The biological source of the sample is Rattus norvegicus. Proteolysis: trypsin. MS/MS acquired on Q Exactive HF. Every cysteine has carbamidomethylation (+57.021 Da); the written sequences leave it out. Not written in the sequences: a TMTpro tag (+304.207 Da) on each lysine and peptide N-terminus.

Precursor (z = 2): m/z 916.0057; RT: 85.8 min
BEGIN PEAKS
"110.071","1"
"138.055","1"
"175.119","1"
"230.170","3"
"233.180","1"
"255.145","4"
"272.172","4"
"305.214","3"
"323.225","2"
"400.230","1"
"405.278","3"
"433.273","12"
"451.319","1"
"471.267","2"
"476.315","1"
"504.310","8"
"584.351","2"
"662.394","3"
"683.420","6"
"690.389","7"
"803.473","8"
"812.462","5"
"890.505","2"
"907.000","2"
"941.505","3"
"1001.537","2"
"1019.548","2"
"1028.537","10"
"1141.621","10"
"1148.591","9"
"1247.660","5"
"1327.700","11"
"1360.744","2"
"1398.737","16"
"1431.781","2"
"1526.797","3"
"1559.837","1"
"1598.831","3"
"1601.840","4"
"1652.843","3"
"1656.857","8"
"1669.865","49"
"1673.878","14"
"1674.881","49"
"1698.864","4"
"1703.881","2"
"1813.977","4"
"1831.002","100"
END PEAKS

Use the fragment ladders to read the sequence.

The neutral mass is 1829.997 Da for the 2+ precursor at m/z 916.0057.

From the C-terminus, the y series, with water plus one proton (19.018) as its origin:
y1 175.119: +156.101 = R
y2 272.172: +97.053 = P
y3 400.230: +128.058 = Q
y4 471.267: +71.037 = A
y5 584.351: +113.084 = L/I
y6 683.420: +99.069 = V
y7 812.462: +129.042 = E
y8 941.505: +129.043 = E
y9 1028.537: +87.032 = S
y10 1141.621: +113.084 = L/I
y11 1327.700: +186.079 = W
y12 1398.737: +71.037 = A
MH+ exceeds the last y ion by 432.27, corresponding to Q with the terminal +304.21

The b ions, taken from the N-terminus, build up from a proton (1.007):
b1 433.273: +432.266 = Q with the terminal +304.21
b2 504.310: +71.037 = A
b3 690.389: +186.079 = W
b4 803.473: +113.084 = L/I
b5 890.505: +87.032 = S
b6 1019.548: +129.043 = E
b7 1148.591: +129.043 = E
b8 1247.660: +99.069 = V
b9 1360.744: +113.084 = L/I
b10 1431.781: +71.037 = A
b11 1559.837: +128.056 = Q
The whole peptide (MH+ - H2O) lies 253.16 above the last b ion, matching a mass that would fit P + R

Record: peptide QAWLSEEVLAQPR, matched; mass 1829.996 Da, calculated. The masses do not tell L from I, so that choice is not read from the ladders.

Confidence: 99%
Fragment matches: y(1) = 175.119, y(2)-NH3 = 255.145, y(2) = 272.172, tag ion = 305.214, y(3) = 400.230, a(1) = 405.278, b(1) = 433.273, y(4) = 471.267, a(2) = 476.315, b(2) = 504.310, y(5) = 584.351, a(3) = 662.394, y(6) = 683.420, b(3) = 690.389, b(4) = 803.473, y(7) = 812.462, b(5) = 890.505, precursor-H2O++ = 907.000, y(8) = 941.505, b(6)-H2O = 1001.537, b(6) = 1019.548, y(9) = 1028.537, y(10) = 1141.621, b(7) = 1148.591, b(8) = 1247.660, y(11) = 1327.700, b(9) = 1360.744, y(12) = 1398.737, b(10) = 1431.781, b(11) = 1559.837, precursor = 1831.002